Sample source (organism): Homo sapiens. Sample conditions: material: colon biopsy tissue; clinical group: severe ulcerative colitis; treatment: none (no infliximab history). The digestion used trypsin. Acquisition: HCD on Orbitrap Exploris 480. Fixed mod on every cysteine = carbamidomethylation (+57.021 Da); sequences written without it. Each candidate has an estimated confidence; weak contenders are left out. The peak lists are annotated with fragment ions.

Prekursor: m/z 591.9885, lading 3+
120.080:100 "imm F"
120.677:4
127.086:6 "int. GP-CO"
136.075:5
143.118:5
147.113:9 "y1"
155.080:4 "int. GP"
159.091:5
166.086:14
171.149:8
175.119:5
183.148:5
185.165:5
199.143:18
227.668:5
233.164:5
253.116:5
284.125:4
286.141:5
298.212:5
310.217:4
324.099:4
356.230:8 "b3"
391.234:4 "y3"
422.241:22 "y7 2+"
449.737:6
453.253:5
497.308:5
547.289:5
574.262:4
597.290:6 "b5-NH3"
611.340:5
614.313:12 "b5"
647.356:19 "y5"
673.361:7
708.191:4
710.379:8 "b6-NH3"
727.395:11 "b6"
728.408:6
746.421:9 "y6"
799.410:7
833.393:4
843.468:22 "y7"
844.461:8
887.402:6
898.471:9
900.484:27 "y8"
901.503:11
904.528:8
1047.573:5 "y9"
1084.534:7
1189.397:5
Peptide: IAK[+43.0058]EEIFGPVQQIMK - 0.75; alternatively [+43.0058]-IAKEEIFGPVQQIMK - 0.15
The peaks do not settle the modification site.
From protein: Aldehyde dehydrogenase 1A1 (ALDH1A1, P00352)
Protein positions: 396-410
Protein's organism: Homo sapiens
Precursor neutral mass: 1772.944 Da